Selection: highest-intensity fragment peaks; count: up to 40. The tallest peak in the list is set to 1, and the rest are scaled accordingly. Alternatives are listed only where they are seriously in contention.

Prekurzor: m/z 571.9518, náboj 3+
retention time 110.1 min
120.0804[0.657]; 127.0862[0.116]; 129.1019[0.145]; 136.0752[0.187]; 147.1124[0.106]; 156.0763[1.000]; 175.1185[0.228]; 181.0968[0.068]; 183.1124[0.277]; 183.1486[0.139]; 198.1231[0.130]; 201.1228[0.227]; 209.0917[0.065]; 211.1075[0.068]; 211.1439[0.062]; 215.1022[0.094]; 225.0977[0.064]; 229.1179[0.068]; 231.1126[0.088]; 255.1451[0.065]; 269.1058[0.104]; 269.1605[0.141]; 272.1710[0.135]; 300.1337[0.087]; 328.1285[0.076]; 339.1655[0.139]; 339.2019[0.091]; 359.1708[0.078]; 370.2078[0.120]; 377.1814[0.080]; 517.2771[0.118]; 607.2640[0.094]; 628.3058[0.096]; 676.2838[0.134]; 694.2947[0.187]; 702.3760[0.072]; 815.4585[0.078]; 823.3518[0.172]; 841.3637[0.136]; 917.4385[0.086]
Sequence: EVQMHSFPLQFTLH
Match probability: 0.90
Not ruled out: n/a
Modified residues: none | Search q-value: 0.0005 | Protein match: Leucine-rich PPR motif-containing protein, mitochondrial (LRPPRC, P42704) | Residues: 399-412 | Protein's organism: Homo sapiens | Termini: one end was not made by the enzyme | Order not shown by the fragments: E1-V2, Q3-Q10
Ions assigned:
- 156.0763: y1
- 269.1605: y2
- 370.2078: y3
- 517.2771: y4
- 229.1179: b2
- 628.3058: y5-NH3
- 211.1075: b2-H2O
- 339.1655: b3-H2O
- 607.2640: b5-H2O
- 694.2947: b6-H2O
- 841.3637: b7-H2O
- 201.1228: a2
- 183.1486: int(PL-CO)
- 211.1439: int(PL)
- 225.0977: int(HS)
- 269.1058: int(MH)
- 339.2019: int(PLQ)
- 359.1708: int(QFT-H2O)
- 377.1814: int(QFT)
- 120.0804: imm F

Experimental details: The biological material was derived from Homo sapiens. The study characterises S656, a molecular glue degrader that drives CRL4-dependent degradation of cyclin K, found in a phenotypic screen of primary acute myeloid leukemia specimens. Whole-proteome mass spectrometry compared OCI-AML5 cells treated for 5 hours with 8 µM S656 or DMSO vehicle in biological triplicate. The sample: strain: OCI-AML5; material: cells. Digestion enzyme: trypsin. MS/MS on Q Exactive HF, fragmentation by HCD.